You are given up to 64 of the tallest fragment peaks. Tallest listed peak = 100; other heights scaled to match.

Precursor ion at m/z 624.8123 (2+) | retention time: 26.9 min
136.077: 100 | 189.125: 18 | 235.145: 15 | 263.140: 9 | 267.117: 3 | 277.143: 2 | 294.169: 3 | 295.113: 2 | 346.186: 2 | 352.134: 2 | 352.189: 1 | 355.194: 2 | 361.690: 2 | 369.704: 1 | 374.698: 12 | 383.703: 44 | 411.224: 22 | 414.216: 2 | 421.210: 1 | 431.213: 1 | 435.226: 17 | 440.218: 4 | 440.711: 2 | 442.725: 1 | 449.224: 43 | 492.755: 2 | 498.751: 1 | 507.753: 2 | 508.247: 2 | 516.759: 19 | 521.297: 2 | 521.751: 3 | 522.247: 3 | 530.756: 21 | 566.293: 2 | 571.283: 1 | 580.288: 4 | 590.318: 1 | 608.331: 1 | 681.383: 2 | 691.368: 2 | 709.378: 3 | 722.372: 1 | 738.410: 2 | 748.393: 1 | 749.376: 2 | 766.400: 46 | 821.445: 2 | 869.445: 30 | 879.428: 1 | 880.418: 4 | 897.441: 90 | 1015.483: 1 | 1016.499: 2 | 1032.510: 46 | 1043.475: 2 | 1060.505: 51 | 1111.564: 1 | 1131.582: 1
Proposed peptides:
  HRLNSTGMYVA (near certain, 99%)
Modified residues: none | Molecular formula: C53H85N17O16S | Calculated monoisotopic mass: 1247.6081 Da | Intensity explained: 88% | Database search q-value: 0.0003 | Peptide ends: one end was not made by the enzyme | Residues whose order the peaks leave open: L3-N4
What each peak is: 136.08 (Y immonium); 897.44 (b8+); 1060.51 (b9+); 766.40 (b7+); 1032.51 (a9+); 383.70 (b7++); 449.22 (b8++); 869.45 (a8+); 530.76 (b9++); 189.13 (y2+); 235.15 (int(YV-CO)); 374.70 (b7-H2O++); 263.14 (int(YV)); 580.29 (b10++); 440.22 (b8-H2O++); 880.42 (b8-NH3+); 294.17 (b2+); 522.25 (b9-NH3++); 521.75 (b9-H2O++); 709.38 (b6+); 267.12 (int(MY-CO)); 355.19 (b6++); 738.41 (a7+); 521.30 (b4+); 440.71 (b8-NH3++); 346.19 (b6-H2O++); 277.14 (b2-NH3+); 295.11 (int(MY)); 352.13 (int(GMY)); 749.38 (b7-NH3+); 691.37 (b6-H2O+); 681.38 (a6+); 1043.48 (b9-NH3+); 608.33 (b5+); 748.39 (b7-H2O+); 879.43 (b8-H2O+); 1111.56 (y10+); 590.32 (b5-H2O+); 571.28 (b10-H2O++); 352.19 (y3+)

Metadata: Protease for the digest: trypsin. The peptide ions were fragmented by HCD; the mass spectrometer was Orbitrap Exploris 480.